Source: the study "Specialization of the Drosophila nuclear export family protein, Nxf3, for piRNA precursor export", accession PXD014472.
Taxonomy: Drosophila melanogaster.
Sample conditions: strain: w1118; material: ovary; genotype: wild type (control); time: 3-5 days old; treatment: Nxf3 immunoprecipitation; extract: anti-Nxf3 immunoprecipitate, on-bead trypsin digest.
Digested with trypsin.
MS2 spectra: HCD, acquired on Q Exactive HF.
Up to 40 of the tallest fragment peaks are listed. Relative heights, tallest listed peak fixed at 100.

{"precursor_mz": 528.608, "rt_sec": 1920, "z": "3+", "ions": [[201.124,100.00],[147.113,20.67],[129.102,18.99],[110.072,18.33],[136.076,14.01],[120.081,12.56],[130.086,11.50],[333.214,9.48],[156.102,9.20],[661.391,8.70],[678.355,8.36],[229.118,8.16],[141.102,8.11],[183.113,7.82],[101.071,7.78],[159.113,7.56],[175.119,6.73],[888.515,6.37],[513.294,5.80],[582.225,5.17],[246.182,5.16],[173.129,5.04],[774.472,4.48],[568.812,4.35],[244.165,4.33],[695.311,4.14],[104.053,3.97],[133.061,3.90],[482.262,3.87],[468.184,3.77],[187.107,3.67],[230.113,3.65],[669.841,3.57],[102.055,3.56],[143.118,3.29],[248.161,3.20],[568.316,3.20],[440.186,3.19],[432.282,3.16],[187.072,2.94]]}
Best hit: DISDQHNLGTAVSVK - 0.99
PTMs: none
Calculated mass: 1582.7951 Da
Bonds covered: 9 of 14
From protein: Eukaryotic translation initiation factor 3 subunit C (eIF3c, A1ZAX1)
Protein's organism: Drosophila melanogaster
Precursor neutral mass: 1582.802 Da
Fragment matches: 101.071 = Imm-Q, 110.072 = Imm-H, 129.102 = y1-H2O, 130.086 = y1-NH3, 147.113 = y1, 159.113 = internal-VS-CO, 187.107 = internal-VS, 201.124 = a2, 229.118 = b2, 230.113 = internal-GTA, 246.182 = y2, 333.214 = y3, 432.282 = y4, 468.184 = internal-SDQH, 513.294 = y10++, 568.316 = y11-H2O++, 568.812 = y11-NH3++, 661.391 = y7, 669.841 = y13-NH3++, 678.355 = y13++, 774.472 = y8, 888.515 = y9